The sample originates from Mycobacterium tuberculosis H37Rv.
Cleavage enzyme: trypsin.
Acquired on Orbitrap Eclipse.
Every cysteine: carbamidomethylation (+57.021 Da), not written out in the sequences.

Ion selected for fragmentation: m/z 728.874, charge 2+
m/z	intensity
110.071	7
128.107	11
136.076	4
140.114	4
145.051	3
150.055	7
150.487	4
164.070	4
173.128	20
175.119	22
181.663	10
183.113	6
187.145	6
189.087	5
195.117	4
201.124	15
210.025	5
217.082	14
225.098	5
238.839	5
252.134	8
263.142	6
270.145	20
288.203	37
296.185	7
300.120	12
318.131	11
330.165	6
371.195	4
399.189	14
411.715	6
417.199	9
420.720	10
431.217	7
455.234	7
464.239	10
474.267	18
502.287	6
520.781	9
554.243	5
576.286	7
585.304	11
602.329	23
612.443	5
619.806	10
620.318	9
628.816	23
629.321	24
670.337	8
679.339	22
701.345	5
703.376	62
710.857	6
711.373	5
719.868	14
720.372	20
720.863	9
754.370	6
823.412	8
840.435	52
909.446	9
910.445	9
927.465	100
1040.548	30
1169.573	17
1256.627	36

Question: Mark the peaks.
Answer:
m/z 175.119: y_1+
m/z 288.203: y_2+
m/z 474.267: y_4+
m/z 602.329: y_5+
m/z 703.376: y_6+
m/z 840.435: y_7+
m/z 420.720: y_7++
m/z 927.465: y_8+
m/z 464.239: y_8++
m/z 1040.548: y_9+
m/z 520.781: y_9++
m/z 585.304: y_10++
m/z 1256.627: y_11+
m/z 628.816: y_11++
m/z 679.339: y_12++
m/z 201.124: b_2+
m/z 417.199: b_4+
m/z 754.370: b_7+
m/z 823.412: y_7-NH3+
m/z 411.715: y_7-H2O++
m/z 909.446: y_8-H2O+
m/z 910.445: y_8-NH3+
m/z 455.234: y_8-H2O++
m/z 619.806: y_11-H2O++
m/z 670.337: y_12-H2O++
m/z 183.113: b_2-H2O+
m/z 270.145: b_3-H2O+
m/z 399.189: b_4-H2O+
m/z 173.128: a_2+
m/z 719.868: precursor-H2O++
m/z 189.087: TS internal
m/z 217.082: SE internal
m/z 225.098: SH internal
m/z 300.120: TSE-H2O internal
m/z 318.131: TSE internal
m/z 330.165: SEL internal
m/z 431.217: TSEL internal
m/z 110.071: imm H
m/z 629.321: y_11++ iso1
m/z 720.372: precursor-H2O++ iso1

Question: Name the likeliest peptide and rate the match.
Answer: VTSELSHTQGELR
P(correct): 0.99
Could also be: none close

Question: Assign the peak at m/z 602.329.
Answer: Peak m/z 602.329 -> y_5+: the last 5 residues (QGELR), charge 1+.

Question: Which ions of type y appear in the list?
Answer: y1, y2, y4, y5, y6, y7, y8, y9, y10, y11 and y12.

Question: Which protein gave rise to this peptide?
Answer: Peptide chain release factor 2 (prfB, P9WHG1), residues 54 to 66.

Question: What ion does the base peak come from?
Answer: The peak at m/z 927.465 comes from y_8+, that is, the last 8 residues (SHTQGELR), charge 1+.